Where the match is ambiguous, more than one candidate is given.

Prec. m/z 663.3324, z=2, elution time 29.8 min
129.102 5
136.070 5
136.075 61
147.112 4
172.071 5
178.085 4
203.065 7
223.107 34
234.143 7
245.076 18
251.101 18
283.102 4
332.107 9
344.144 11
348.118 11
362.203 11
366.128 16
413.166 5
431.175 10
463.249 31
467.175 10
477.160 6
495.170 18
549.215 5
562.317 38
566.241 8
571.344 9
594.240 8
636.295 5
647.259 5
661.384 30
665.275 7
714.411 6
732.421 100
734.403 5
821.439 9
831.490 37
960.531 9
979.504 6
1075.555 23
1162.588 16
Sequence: YSDEVAVVTGASK 0.99
Modified residues: none
Molecular formula: C57H92N14O22
Precursor mass error: -0.6 ppm
Bonds covered: 11 of 12
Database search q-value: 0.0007
Protein match: Fatty acid synthase (MSMEI_4637, I7GCU8)
Residues: 2134-2146
Species: Mycolicibacterium smegmatis
Precursor neutral mass: 1324.650 Da
Order not shown by the fragments: G10-A11
Interpreted peaks: 129.102 -> y1-H2O, 136.075 -> imm(Y), 147.112 -> y1, 203.065 -> int SD, 223.107 -> a2, 234.143 -> y2, 245.076 -> int DE, 251.101 -> b2, 332.107 -> int SDE, 344.144 -> int DEV, 348.118 -> b3-H2O, 362.203 -> y4, 366.128 -> b3, 431.175 -> int SDEV, 463.249 -> y5, 467.175 -> a4, 477.160 -> b4-H2O, 495.170 -> b4, 562.317 -> y6, 566.241 -> a5, 594.240 -> b5, 647.259 -> b6-H2O, 661.384 -> y7, 665.275 -> b6, 714.411 -> y8-H2O, 732.421 -> y8, 831.490 -> y9, 960.531 -> y10, 1075.555 -> y11, 1162.588 -> y12

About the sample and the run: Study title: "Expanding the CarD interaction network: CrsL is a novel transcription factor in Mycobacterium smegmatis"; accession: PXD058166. Sampled organism(s): Mycolicibacterium smegmatis. Recorded for this sample: material: cells; genotype: wild type (untagged); time: exponential phase (6 h); medium: Middlebrook 7H9 with 0.2% glycerol and 0.05% Tween 80; extract: anti-FLAG immunoprecipitation eluate. Enzyme: trypsin. Run on Orbitrap Fusion Lumos, fragmented with HCD.